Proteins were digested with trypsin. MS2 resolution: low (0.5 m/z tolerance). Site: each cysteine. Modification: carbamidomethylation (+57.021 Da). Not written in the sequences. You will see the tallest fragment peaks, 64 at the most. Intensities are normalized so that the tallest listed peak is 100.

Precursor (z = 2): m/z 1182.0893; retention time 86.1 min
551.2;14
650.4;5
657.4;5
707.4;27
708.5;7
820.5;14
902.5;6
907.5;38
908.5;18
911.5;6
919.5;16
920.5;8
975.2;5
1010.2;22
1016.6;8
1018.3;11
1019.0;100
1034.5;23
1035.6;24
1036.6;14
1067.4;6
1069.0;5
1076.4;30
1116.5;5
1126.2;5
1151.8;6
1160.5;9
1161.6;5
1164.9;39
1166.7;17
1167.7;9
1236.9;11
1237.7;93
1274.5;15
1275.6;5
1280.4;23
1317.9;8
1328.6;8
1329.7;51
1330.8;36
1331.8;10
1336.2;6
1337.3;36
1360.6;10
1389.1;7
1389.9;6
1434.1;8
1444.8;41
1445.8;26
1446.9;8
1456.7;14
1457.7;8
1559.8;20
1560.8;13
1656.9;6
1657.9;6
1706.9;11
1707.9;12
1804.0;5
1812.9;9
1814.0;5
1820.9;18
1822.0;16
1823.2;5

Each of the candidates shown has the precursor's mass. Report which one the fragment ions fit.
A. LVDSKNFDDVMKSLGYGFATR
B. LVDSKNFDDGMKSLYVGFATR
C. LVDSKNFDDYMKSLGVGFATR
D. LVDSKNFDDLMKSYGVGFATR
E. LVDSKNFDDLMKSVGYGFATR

C
In terms of matched b and y ions, the counts are 13 for A, 14 for B, 22 for C, 16 for D and 13 for E.

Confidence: 99%
Annotated peaks:
551.2,y5
650.4,y6
707.4,y7
820.5,y8
907.5,y9
1035.6,y10
1166.7,y11
1329.7,y12
1444.8,y13
1559.8,y14
1706.9,y15
1820.9,y16
975.2,y17^2+
1019.0,y18^2+
1076.4,y19^2+
657.4,b6
919.5,b8
1034.5,b9
1328.6,b11
1456.7,b12
1656.9,b14
1812.9,b16
1804.0,y16-NH3
902.5,b8-NH3
1016.6,b9-H2O
708.5,y7 13C
908.5,y9 13C
920.5,b8 13C
1036.6,y10 13C
1167.7,y11 13C
1330.8,y12 13C
1445.8,y13 13C
1457.7,b12 13C
1560.8,y14 13C
1657.9,b14 13C
1707.9,y15 13C
1814.0,b16 13C
1822.0,y16 13C